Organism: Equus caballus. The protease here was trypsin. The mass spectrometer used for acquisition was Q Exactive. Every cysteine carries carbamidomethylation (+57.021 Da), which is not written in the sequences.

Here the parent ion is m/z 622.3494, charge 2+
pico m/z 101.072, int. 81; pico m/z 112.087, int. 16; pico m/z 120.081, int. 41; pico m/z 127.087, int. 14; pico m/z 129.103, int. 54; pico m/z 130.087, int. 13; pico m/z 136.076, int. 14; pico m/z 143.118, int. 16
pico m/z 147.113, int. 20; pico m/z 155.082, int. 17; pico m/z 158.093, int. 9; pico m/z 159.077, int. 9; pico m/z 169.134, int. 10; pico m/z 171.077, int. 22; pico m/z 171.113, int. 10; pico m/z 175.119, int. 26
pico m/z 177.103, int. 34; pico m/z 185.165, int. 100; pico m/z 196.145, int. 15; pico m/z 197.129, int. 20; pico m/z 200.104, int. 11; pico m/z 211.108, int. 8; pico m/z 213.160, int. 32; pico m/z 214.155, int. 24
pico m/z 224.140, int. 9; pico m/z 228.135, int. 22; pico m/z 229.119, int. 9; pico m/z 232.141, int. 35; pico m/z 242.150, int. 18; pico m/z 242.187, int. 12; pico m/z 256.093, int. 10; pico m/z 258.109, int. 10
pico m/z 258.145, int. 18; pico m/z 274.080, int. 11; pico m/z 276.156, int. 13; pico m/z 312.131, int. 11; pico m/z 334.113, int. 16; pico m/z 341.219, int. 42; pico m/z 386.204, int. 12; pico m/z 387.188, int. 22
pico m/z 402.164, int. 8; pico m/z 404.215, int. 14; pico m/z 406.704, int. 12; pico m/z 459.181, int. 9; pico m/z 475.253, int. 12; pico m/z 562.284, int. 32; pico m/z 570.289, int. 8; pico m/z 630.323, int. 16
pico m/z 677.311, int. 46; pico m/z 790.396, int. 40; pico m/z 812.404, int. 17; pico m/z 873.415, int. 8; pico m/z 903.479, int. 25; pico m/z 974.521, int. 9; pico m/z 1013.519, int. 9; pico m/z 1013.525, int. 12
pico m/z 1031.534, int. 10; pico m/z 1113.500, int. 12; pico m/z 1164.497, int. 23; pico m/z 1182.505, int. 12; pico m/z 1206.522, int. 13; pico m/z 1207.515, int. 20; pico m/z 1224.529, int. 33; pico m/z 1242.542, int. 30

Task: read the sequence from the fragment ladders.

Precursor at m/z 622.3494 and 2+, hence neutral mass 1242.684 Da.

y series read C-terminus first; origin at water plus a proton (19.018):
y1 147.113: +128.095 = K
y2 276.156: +129.043 = E
y3 404.215: +128.059 = Q
y4 475.253: +71.038 = A
y5 562.284: +87.031 = S
y6 677.311: +115.027 = D
y7 790.396: +113.085 = L/I
y8 903.479: +113.083 = L/I
y9 1031.534: +128.055 = Q
MH+ minus the last y ion: 212.16 = maybe L/I + V; order not shown

b series (read from the N-terminus; start 1.007, a proton):
b2 213.160: +212.153 = maybe L/I + V; order not shown
b3 341.219: +128.059 = Q

So far the sequence reads {212.153}QLLDSAQEK, with masses in place of the unread parts. Any L could be I.

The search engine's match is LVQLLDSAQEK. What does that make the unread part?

212.153 = LV (calculated 212.152)
Total: 1242.682 Da calculated, 1242.684 Da from the precursor.

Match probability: 99%
Assigned peaks:
Q immonium 101.072
y1-H2O 129.103
y1-NH3 130.087
y1 147.113
a2 185.165
b2 213.160
y2-H2O 258.145
y2 276.156
b3 341.219
y3-H2O 386.204
y3-NH3 387.188
int(DSAQ) 402.164
y3 404.215
y4 475.253
y5 562.284
y6 677.311
y7 790.396
y8 903.479
y9-H2O 1013.525
y9 1031.534